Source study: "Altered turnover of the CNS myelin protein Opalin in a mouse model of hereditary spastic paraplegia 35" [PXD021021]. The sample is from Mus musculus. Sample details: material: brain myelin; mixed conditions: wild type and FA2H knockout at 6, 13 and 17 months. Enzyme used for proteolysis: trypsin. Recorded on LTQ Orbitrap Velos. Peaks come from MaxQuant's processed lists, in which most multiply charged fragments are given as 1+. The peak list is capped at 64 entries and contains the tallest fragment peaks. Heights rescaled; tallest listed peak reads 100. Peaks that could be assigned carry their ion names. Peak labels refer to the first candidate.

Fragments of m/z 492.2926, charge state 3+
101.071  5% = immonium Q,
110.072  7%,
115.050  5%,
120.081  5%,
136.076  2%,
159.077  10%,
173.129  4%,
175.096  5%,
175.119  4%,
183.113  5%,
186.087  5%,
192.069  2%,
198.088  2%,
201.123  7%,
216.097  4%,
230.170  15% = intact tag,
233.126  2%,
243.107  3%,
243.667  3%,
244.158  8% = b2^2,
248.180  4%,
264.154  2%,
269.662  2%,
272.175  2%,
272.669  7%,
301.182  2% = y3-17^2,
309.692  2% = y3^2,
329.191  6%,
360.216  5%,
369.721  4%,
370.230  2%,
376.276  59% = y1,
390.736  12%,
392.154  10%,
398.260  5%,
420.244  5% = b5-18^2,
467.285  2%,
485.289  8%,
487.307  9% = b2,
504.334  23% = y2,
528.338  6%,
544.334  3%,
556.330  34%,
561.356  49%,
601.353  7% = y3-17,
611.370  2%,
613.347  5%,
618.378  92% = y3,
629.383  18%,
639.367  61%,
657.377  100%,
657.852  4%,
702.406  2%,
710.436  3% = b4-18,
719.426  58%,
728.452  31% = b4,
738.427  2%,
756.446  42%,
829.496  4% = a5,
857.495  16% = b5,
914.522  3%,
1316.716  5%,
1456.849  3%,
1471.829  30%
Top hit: K(tmt)EIQENQK(tmt) [weak, 50%]; (tmt)-KEIQENQK(tmt) [very weak, 15%]